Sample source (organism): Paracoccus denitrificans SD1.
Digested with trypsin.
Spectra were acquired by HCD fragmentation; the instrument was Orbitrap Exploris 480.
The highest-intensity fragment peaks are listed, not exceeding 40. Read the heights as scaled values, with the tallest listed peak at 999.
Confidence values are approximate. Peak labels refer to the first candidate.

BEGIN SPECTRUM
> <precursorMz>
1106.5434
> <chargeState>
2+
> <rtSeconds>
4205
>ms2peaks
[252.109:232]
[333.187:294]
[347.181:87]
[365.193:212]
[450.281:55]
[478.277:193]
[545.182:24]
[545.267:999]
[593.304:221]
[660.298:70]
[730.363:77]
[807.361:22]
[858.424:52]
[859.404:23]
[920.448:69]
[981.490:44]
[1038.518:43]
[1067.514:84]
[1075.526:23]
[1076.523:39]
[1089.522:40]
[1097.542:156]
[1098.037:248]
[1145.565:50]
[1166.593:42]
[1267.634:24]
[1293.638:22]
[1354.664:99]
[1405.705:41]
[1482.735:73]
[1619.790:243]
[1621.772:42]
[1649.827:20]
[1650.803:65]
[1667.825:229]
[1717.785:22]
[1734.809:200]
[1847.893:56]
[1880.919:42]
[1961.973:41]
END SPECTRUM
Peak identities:
y(3) 333.19
y(5) 545.27
y(6) 660.30
y(7) 807.36
y(8) 920.45
y(9) 1067.51
y(10) 1166.59
y(11) 1267.63
y(12) 1354.66
y(13) 1482.74
y(14) 1619.79
y(15) 1734.81
y(16) 1847.89
b(2) 252.11
b(3) 365.19
b(4) 478.28
b(5) 593.30
b(6) 730.36
b(7) 858.42
b(10) 1145.57
b(14) 1667.83
y(15)-NH3 1717.79
y(15)-NH3(2+) 859.40
b(3)-H2O 347.18
b(14)-NH3 1650.80
a(4) 450.28
parent-H2O(2+) 1097.54
parent-NH3(2+) 1098.04
Match: HNLIN(deam)HQSTVFLFDPDTGR
Confidence in the match: high
Theoretical neutral mass: 2211.0709 Da | Error: +0.6 ppm | Protein match: Iminosuccinate reductase (bhcD, A1B8Z0) | Precursor neutral mass: 2211.072 Da